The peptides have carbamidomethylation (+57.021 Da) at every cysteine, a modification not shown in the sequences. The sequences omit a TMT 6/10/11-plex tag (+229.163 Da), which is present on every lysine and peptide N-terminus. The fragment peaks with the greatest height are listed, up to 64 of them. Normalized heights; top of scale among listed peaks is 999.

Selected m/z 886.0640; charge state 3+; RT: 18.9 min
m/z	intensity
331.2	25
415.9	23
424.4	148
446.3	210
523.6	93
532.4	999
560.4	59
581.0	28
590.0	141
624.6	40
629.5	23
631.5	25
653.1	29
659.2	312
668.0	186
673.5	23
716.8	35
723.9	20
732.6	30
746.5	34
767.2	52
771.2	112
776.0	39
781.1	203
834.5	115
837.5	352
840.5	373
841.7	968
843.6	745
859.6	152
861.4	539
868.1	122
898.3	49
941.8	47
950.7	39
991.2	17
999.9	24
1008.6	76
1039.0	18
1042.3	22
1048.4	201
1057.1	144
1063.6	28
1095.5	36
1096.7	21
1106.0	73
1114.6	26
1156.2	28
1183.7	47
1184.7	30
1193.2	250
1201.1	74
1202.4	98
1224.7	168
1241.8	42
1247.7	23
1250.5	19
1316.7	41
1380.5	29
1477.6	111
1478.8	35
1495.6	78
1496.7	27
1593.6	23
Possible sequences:
#1 TDNVSDFSESS(ph)DSENSNKR (prob. 70%)
#2 TDNVSDFSES(ph)SDSENSNKR (prob. 15%)
#3 TDNVSDFSESSDS(ph)ENSNKR (prob. 5%)
Same sequence; the site is what is uncertain.
Protein: Probable JmjC domain-containing histone demethylation protein 2C (JMJD1C, Q15652); Protein's organism: Homo sapiens; Observed mass: 2655.170 Da
Annotation (first sequence): b1 = 331.2; y5^2+ = 424.4; b2 = 446.3; y2 = 532.4; b3 = 560.4; y8^2+ = 590.0; y9-98^2+ = 624.6; y3-17 = 629.5; b4 = 659.2; y10-98^2+ = 668.0; y9^2+ = 673.5; y10^2+ = 716.8; y11-98^2+ = 732.6; b5 = 746.5; y11^2+ = 781.1; b6 = 861.4; y13^2+ = 898.3; y15-98^2+ = 950.7; b7 = 1008.6; y17-98^2+ = 1057.1; y7 = 1063.6; b8 = 1095.5; y17^2+ = 1106.0; y18-98^2+ = 1114.6; b9 = 1224.7; b18^2+ = 1241.8; y9-98 = 1247.7; b12-98 = 1495.6; b12-98 M+1 = 1496.7; b12 = 1593.6

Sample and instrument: Species: Homo sapiens. Sample conditions: strain: ALL-5 primary acute lymphoblastic leukemia cells; material: cells (G1 phase, elutriated); health: acute lymphoblastic leukemia; medium: Iscove's Modified Dulbecco's Medium with supplements; extract: phosphopeptide enriched (TiO2 and Fe-NTA). Cleaved with trypsin. Acquisition instrument: Orbitrap Fusion Lumos. Fragment tolerance: 0.5 m/z.